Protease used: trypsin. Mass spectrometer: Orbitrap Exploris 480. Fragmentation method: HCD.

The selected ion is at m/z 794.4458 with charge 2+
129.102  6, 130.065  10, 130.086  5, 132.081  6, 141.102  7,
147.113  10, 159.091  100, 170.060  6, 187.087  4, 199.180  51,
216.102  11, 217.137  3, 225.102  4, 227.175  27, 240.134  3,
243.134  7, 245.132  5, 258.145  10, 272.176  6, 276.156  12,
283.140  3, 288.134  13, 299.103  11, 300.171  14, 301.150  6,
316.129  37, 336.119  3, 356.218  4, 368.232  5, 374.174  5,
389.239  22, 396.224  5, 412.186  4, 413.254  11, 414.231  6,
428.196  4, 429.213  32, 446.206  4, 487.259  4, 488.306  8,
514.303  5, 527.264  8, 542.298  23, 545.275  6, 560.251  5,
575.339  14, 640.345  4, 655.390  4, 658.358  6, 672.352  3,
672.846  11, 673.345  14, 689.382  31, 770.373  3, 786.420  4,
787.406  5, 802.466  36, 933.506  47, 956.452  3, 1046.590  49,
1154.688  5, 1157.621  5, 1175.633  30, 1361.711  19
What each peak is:
y1-H2O: 129.102
y1-NH3: 130.086
y1: 147.113
imm W: 159.091
a2: 199.180
internal-LM-CO: 217.137
b2: 227.175
internal-EL: 243.134
internal-LM: 245.132
y2-H2O: 258.145
internal-LW-CO: 272.176
y2: 276.156
internal-NSV-H2O: 283.140
internal-WE-CO: 288.134
internal-LW: 300.171
internal-NSV: 301.150
internal-WE: 316.129
internal-ELM: 374.174
y3: 389.239
b3: 413.254
internal-INSV: 414.231
internal-LWE: 429.213
internal-MINS: 446.206
internal-ELMI: 487.259
y4: 488.306
a4: 514.303
b4: 542.298
internal-WELM: 560.251
y5: 575.339
y6-NH3: 672.352
y11-NH3++: 672.846
y11-NH3++ isotope: 673.345
y6: 689.382
b6: 786.420
y7: 802.466
y8: 933.506
y9: 1046.590
y10-H2O: 1157.621
y10: 1175.633
y11: 1361.711
Best hit: ILWELMINSVIEK (0.99)
Elemental formula: C74H122N16O20S | Calculated mass: 1586.8742 Da | Share of listed intensity explained: 84% | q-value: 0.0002